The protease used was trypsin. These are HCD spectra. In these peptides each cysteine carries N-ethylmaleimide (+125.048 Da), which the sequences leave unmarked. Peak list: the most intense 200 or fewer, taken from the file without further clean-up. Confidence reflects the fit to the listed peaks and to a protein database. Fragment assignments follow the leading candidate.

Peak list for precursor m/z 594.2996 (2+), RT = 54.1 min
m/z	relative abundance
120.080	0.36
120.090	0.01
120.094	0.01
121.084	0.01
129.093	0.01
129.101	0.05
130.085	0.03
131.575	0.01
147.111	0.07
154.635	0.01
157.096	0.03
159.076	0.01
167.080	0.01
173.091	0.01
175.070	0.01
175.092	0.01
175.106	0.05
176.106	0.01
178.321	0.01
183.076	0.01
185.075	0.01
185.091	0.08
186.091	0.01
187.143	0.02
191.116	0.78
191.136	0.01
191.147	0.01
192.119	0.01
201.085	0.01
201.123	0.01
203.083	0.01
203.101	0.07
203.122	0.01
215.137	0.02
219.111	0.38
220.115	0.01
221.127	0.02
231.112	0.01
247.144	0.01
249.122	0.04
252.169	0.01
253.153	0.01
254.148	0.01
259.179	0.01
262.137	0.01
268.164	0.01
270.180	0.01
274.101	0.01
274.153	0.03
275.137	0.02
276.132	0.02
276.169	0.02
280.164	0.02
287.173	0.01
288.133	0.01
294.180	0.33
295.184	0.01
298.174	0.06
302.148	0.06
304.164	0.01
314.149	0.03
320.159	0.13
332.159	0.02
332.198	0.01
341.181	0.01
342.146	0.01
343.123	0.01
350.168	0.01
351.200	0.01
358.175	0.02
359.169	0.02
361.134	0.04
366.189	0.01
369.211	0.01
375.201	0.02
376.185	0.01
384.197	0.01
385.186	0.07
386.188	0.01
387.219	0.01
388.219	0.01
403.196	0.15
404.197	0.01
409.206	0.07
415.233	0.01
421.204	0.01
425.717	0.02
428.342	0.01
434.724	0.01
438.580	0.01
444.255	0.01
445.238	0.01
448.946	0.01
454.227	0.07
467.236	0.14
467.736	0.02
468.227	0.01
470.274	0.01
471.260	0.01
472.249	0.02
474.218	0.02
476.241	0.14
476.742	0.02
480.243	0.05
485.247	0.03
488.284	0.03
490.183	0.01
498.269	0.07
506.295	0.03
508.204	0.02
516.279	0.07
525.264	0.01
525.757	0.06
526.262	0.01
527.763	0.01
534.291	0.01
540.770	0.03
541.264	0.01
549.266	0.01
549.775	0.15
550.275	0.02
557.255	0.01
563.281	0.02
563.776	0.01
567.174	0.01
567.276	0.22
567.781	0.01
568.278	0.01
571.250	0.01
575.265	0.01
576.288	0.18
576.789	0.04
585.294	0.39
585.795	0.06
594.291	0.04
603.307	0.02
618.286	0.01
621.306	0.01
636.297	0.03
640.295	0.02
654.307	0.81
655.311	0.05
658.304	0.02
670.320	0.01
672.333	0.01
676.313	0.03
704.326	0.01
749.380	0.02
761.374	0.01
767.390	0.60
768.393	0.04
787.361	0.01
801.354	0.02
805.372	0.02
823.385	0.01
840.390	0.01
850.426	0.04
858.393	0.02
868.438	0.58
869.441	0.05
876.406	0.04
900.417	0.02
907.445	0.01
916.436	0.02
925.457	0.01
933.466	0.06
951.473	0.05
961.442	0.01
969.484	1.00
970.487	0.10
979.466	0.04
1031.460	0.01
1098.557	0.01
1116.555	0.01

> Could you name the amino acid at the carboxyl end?
K (lysine).

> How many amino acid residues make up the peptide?
It has 11 residues.

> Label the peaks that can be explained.
F immonium 120.080
F immonium 13C 121.084
y1-H2O+ 129.101
y1-NH3+ 130.085
y1+ 147.111
SA internal 159.076
SS internal 175.070
TT-CO internal 175.106
TT-H2O internal 185.091
TL-CO internal 187.143
a2+ 191.116
a2+ 13C 192.119
LS internal 201.123
TT internal 203.101
TL internal 215.137
b2+ 219.111
b2+ 13C 220.115
FT-CO internal 221.127
FT-H2O internal 231.112
FT internal 249.122
SAD internal 274.101
y5-H2O++ 275.137
y2-H2O+ 276.169
y2+ 294.180
y2+ 13C 295.184
b3-H2O+ 302.148
b3+ 320.159
FTT-H2O internal 332.159
FTT internal 350.168
SSAD internal 361.134
y7++ 384.197
b4-H2O+ 403.196
b4-H2O+ 13C 404.197
y3+ 409.206
b4+ 421.204
y8-H2O++ 425.717
y8++ 434.724
y9-H2O++ 476.241
y9-H2O++ 13C 476.742
y4+ 480.243
y9++ 485.247
a5+ 506.295
b5-H2O+ 516.279
b5+ 534.291
y5-H2O+ 549.266
y10-H2O++ 549.775
y10-H2O++ 13C 550.275
y5+ 567.276
y5+ 13C 568.278
precursor-H2O++ 585.294
precursor-H2O++ 13C 585.795
b6-H2O+ 603.307
y6-H2O+ 636.297
y6+ 654.307
y6+ 13C 655.311
y7-H2O+ 749.380
b8-H2O+ 761.374
y7+ 767.390
y7+ 13C 768.393
y8-H2O+ 850.426
y8+ 868.438
y8+ 13C 869.441
b9-H2O+ 876.406
y9-H2O+ 951.473
y9+ 969.484
y9+ 13C 970.487
y10+ 1116.555

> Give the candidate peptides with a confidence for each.
AFTTLSSADFK (confidence 0.99)